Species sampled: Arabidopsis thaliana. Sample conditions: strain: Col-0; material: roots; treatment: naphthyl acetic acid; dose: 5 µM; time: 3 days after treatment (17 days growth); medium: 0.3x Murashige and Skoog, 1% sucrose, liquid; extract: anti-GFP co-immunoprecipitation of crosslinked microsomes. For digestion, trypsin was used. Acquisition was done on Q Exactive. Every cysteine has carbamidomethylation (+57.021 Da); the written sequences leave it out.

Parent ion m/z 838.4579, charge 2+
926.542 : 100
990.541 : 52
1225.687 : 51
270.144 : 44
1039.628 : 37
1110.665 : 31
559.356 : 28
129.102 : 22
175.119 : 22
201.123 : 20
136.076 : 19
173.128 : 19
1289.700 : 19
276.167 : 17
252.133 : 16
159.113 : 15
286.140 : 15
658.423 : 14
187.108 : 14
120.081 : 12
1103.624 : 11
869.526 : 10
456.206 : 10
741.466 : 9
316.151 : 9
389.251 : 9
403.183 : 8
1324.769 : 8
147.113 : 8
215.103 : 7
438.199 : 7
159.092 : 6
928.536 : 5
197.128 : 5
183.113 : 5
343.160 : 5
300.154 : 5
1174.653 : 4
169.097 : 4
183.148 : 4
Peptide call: VSTVDALGQM(+15.99)VGLITR (confidence 99%)
Mods: oxidation on M10 | Error: +2.3 ppm | Measured neutral mass: 1674.901 Da | Order not shown by the fragments: V1-S2, T3-V4, G8-M10, G12-L13
What each peak is: a2 at 159.11, b2-H2O at 169.10, y1 at 175.12, b2 at 187.11, b3-H2O at 270.14, y2 at 276.17, int(VDA) at 286.14, int(DAL) at 300.15, int(TVD) at 316.15, y3 at 389.25, int(STVD) at 403.18, y5 at 559.36, y6 at 658.42, y7-CH4SO at 741.47, y8-CH4SO at 869.53, y9-CH4SO at 926.54, y9 at 990.54, y10-CH4SO at 1039.63, y10 at 1103.62, y11-CH4SO at 1110.67, y11 at 1174.65, y12-CH4SO at 1225.69, y12 at 1289.70